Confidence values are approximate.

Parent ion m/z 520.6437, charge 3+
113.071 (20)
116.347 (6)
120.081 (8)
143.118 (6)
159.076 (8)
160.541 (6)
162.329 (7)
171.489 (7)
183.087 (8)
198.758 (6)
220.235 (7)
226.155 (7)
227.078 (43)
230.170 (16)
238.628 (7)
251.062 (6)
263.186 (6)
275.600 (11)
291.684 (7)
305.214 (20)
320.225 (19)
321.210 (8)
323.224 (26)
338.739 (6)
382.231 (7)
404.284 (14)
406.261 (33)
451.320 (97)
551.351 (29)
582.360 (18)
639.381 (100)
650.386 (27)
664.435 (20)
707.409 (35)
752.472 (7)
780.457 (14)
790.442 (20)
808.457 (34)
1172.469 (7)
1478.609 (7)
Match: [TMTpro]-TLMGTLGMK[TMTpro]
Confidence in the match: almost certain
Runners-up: none found
Intensity explained: 57%
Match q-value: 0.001
Peak assignments: y3 = 639.38 | y1 = 451.32 | b4 = 707.41 | b5 = 808.46 | b1 = 406.26 | b3 = 650.39 | cleaved tag = 305.21 | b5-H2O = 790.44 | y2 = 582.36 | precursor^2+ = 780.46 | internal GT = 159.08 | y4 = 752.47 | y2^2+ = 291.68

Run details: The proteins underwent trypsin digestion. Mass spectrometer: Orbitrap Exploris 480. Fragments with a clear isotope pattern were recalculated as singly charged ions.